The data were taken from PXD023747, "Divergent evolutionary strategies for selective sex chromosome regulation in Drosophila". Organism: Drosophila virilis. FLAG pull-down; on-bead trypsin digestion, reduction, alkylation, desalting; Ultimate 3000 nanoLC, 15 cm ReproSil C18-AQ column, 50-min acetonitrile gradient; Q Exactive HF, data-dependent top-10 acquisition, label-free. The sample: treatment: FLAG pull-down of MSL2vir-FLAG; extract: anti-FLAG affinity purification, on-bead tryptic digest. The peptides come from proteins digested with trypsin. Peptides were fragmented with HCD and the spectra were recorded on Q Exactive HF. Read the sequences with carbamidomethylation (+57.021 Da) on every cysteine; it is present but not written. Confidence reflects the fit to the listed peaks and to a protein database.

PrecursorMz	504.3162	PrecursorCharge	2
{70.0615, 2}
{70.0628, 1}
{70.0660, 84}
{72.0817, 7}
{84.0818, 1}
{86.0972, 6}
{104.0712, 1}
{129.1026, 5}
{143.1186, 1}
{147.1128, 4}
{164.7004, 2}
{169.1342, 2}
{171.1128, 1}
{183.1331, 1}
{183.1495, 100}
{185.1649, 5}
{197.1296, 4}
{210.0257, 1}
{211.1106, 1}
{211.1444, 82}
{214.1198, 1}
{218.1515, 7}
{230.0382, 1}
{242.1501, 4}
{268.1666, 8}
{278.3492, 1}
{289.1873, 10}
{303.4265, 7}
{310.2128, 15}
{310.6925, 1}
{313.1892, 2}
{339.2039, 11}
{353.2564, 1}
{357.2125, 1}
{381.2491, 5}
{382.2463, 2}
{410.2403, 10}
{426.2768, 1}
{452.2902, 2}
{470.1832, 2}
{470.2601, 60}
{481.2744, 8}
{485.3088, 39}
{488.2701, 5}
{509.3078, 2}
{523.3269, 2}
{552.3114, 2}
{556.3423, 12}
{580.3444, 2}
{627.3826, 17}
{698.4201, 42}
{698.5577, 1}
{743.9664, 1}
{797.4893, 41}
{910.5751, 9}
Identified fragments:
m/z 70.0660: immonium P
m/z 72.0817: immonium V
m/z 84.0818: immonium K-17
m/z 86.0972: immonium L/I
m/z 129.1026: y1-18
m/z 143.1186: int VA-28
m/z 147.1128: y1
m/z 169.1342: int PV-28
m/z 171.1128: int VA
m/z 183.1495: a2
m/z 197.1296: int PV
m/z 211.1444: b2
m/z 214.1198: int AAA
m/z 218.1515: y2
m/z 242.1501: int VAA
m/z 268.1666: int APV
m/z 289.1873: y3
m/z 310.2128: b3
m/z 313.1892: int VAAA
m/z 339.2039: int AAPV
m/z 353.2564: a4
m/z 381.2491: b4
m/z 452.2902: b5
m/z 485.3088: y5
m/z 523.3269: b6
m/z 556.3423: y6
m/z 627.3826: y7
m/z 698.4201: y8
m/z 797.4893: y9
m/z 910.5751: y10
First choice: PLVAAAPVAAK (confident, 99%)
Modifications: none
Elemental formula: C47H82N12O12
Monoisotopic mass: 1006.6175 Da
Error: +0.3 ppm
Intensity explained: 81%
Backbone bonds with an ion: 9 of 10
Neutral mass: 1006.618 Da
Termini: one end was not made by the enzyme